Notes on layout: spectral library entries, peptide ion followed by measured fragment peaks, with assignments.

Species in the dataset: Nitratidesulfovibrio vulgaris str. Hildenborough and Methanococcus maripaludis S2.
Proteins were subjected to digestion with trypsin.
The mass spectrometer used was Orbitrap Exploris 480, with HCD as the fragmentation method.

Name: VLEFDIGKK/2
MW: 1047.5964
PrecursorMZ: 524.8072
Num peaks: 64
102.055 12 imm. E
110.072 12
120.081 5 imm. F
129.102 34 y1-18
130.087 7 y1-17
136.077 2
147.113 11 y1
171.077 2
173.130 3
180.103 4
185.165 68 a2
186.124 8 int. GK
201.124 2
213.160 33 b2
215.139 5 int. LE-28
218.151 3
227.105 4
233.166 3
240.136 3
243.134 7 int. LE
251.154 5
258.147 8
275.209 4 y2
276.156 6
299.208 2 int. IGK
332.230 15 y3
342.204 4 b3
356.147 4
374.138 4 int. EFD-18
392.144 6 int. EFD
409.724 9 y7-18^2
418.730 2 y7^2
444.576 3
444.908 4
445.243 3
445.314 20 y4
454.746 2
473.274 4
473.604 4
475.272 19 y8^2
501.306 3
502.249 10
505.230 5 int. LEFD
551.290 6
551.623 4
560.342 10 y5
575.804 4
652.361 3
666.360 6
666.861 12
690.371 3
693.855 3
696.360 2
707.410 43 y6
709.395 2
723.403 3
757.401 2
757.897 4
787.452 2
787.923 4
818.446 14 y7-18
826.437 3
836.454 100 y7
949.538 35 y8
Confidence: 0.99

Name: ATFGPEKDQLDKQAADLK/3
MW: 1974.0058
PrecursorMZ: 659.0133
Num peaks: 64
100.076 9
120.081 59 imm. F
127.087 8
129.103 37 y1-18
130.087 12 y1-17
145.098 26 a2
147.113 31 y1
155.082 6 b2-18
173.093 25 b2
187.145 24
199.108 6 int. PE-28
215.140 6
221.129 9
227.103 14 int. PE
242.187 6 y2-18
260.198 83 y2
290.114 5
302.151 16 b3-18
361.201 6
377.183 6 b4
446.265 6 y4
514.265 8
517.299 13 y5
533.620 9
552.243 100
552.627 16 y15^3
556.809 6 y10-17^2
565.323 7
601.650 42 y16^3
628.334 6 y6-17
634.300 8
635.332 18 y17^3
641.328 5
645.360 13 y6
653.011 10 prec-18^3
670.332 6
670.836 6
686.880 12 y12^2
698.844 13
729.868 7 b13^2
749.323 8
751.395 5 y13^2
772.376 20
773.468 10
799.926 41 y14^2
819.435 7 y15-18^2
819.933 8 y15-18^2 isotope
828.438 69 y15^2
846.406 8 b8
849.415 6 b16-18^2
858.421 34 b16^2
877.385 18
883.416 6
888.479 13 y8
893.459 6 y16-17^2
901.973 50 y16^2
974.470 7 b9
1001.564 5 y9
1006.427 11
1030.496 6
1103.480 34
1202.575 9 b11
1244.641 6
1396.668 6
Confidence: 0.99

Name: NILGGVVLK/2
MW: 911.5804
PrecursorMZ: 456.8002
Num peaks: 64
104.053 3
120.081 1
129.103 5 y1-18
130.087 3 y1-17
141.103 4
147.113 7 y1
155.118 10
159.093 1
175.120 2
183.113 11
185.166 5 int. VL-28
199.182 3 int. IL-28
200.140 100 a2
211.109 1 b2-17
213.160 3 int. VL
214.120 4 int. GGV
227.177 1 int. IL
228.135 28 b2
256.168 1 int. GVV
260.198 11 y2
267.110 1
274.120 3
279.170 1
282.183 2
285.193 2
299.209 5
313.188 9 int. GGVV
327.204 10 int. LGGV
331.235 1
341.220 5 b3
343.190 1
359.138 3
359.268 9 y3
381.251 2
395.267 1
398.278 8
404.772 4
416.262 1
426.273 14
435.197 1
439.104 7
439.773 5
440.283 4
448.288 1 prec-17^2
471.294 5
474.268 2
484.326 5
487.301 4
494.336 2
511.363 3
515.358 4 y5
520.281 1
539.356 4
548.286 1
572.379 41 y6
613.371 2
619.346 2
684.371 1
685.464 90 y7
695.445 2
699.410 3
720.370 2
748.335 1
808.534 11
Confidence: 0.99

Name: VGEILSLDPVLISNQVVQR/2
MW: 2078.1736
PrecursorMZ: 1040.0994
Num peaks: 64
102.055 3 imm. E
110.072 5
120.081 5
129.103 12 a2
136.076 3
139.199 3
147.113 3
157.098 4 b2
175.119 6 y1
185.165 3 int. VL-28
197.128 4 int. PV
199.181 3
201.124 4 int. LS
213.160 3 int. VL
215.139 2 int. EI-28
227.103 2
243.134 3 int. EI
286.140 21 b3
296.198 2
300.156 12 int. GEI
303.178 6 y2
354.204 4
371.230 11 a4
399.225 20 b4
402.247 5 y3
413.239 10 int. GEIL
429.235 5 int. LSLD
467.291 6
468.245 14
482.258 4
484.314 8 a5
486.259 6
494.291 2
500.273 3
512.311 8 b5
571.345 2 a6
581.330 11 b6-18
595.342 4
599.340 7 b6
626.868 3 y11^2
629.372 2 y5
694.428 5
696.357 3
712.426 3 b7
714.364 3
743.411 4 y6
809.436 4 b8-18
827.453 10 b8
830.451 25 y7
943.535 18 y8
944.524 4
987.514 3
1023.563 2
1031.029 5
1032.010 2
1056.612 14 y9
1085.537 3
1155.678 4 y10
1252.741 100 y11
1299.672 3
1367.768 44 y12
1480.852 12 y13
1567.885 26 y14
1680.958 6 y15
Confidence: 0.99